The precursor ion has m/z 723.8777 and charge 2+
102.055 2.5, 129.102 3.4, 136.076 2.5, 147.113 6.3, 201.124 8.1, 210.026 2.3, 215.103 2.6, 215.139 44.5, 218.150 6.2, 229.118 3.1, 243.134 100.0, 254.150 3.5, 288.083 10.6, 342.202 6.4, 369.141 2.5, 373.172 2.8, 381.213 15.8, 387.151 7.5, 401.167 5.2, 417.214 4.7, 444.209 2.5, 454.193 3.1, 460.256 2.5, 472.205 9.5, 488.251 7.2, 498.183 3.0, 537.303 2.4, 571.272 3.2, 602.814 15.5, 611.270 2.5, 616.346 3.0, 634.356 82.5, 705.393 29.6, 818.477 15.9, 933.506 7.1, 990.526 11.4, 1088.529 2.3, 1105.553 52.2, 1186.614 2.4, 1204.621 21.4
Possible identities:
#1 IEVN(deam)GDLAPGVYAK: 99%
Mass error: +0.4 ppm
Backbone bonds with an ion: 11 of 13
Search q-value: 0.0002
Precursor neutral mass: 1445.741 Da
Order taken from the database: I1-E2, G10-V11
Peak assignments: immonium E (102.055), y1-H2O (129.102), immonium Y (136.076), y1 (147.113), y2-NH3 (201.124), int. VN(deam) (215.103), a2 (215.139), y2 (218.150), int. EV (229.118), b2 (243.134), int. PGV (254.150), int. N(deam)GD (288.083), b3 (342.202), y3 (381.213), int. VN(deam)GD (387.151), int. EVN(deam)G (401.167), int. PGVY (417.214), int. PGVYA (488.251), y5 (537.303), y12^2+ (602.814), b6-H2O (611.270), y6 (634.356), y7 (705.393), y8 (818.477), y9 (933.506), y10 (990.526), y11-NH3 (1088.529), y11 (1105.553), y12-H2O (1186.614), y12 (1204.621)

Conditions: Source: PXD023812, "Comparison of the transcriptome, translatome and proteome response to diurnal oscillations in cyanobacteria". The analysed material came from Synechocystis sp. PCC 6803 substr. GT-I. Sample conditions: strain: PCC 6803 substrain GT-I; material: cells; medium: BG-11; setting: turbidostat photobioreactor, artificial day-night light regime, 7% CO2. The protein sample was treated with trypsin for digestion. Fragmentation by HCD; spectra measured on Q Exactive HF.